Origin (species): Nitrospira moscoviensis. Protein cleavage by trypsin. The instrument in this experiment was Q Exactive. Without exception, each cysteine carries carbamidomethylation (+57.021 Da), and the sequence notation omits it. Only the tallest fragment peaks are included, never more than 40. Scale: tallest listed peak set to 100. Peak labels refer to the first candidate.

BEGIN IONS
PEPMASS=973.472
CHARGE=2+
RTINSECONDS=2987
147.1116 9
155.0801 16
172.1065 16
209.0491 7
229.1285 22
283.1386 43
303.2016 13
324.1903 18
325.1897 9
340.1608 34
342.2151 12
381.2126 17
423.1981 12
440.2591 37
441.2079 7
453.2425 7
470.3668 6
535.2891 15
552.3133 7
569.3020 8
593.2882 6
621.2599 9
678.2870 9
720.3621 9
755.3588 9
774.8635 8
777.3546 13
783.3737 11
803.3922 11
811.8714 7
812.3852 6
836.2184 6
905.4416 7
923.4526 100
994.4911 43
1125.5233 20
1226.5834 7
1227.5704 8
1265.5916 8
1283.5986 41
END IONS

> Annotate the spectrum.
y1 at 147.1116, y3 at 303.2016, y4 at 440.2591, y5 at 569.3020, y7 at 755.3588, y9 at 923.4526, y10 at 994.4911, y11 at 1125.5233, y12 at 1226.5834, y13 at 1283.5986, y16(2+) at 783.3737, y17(2+) at 811.8714, b3 at 324.1903, b4 at 381.2126, b6 at 535.2891, b8 at 720.3621, y9-H2O at 905.4416, y13-H2O at 1265.5916, y16-NH3(2+) at 774.8635, b9-H2O at 803.3922, int. GP at 155.0801, int. PGQ at 283.1386, int. GPGQ at 340.1608, int. EHGV at 423.1981, int. PGQGT at 441.2079, int. PAGEEH at 621.2599

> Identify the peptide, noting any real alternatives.
[-17.0265]-QVLGPGQGTMAPAGEEHGVK, probability 0.99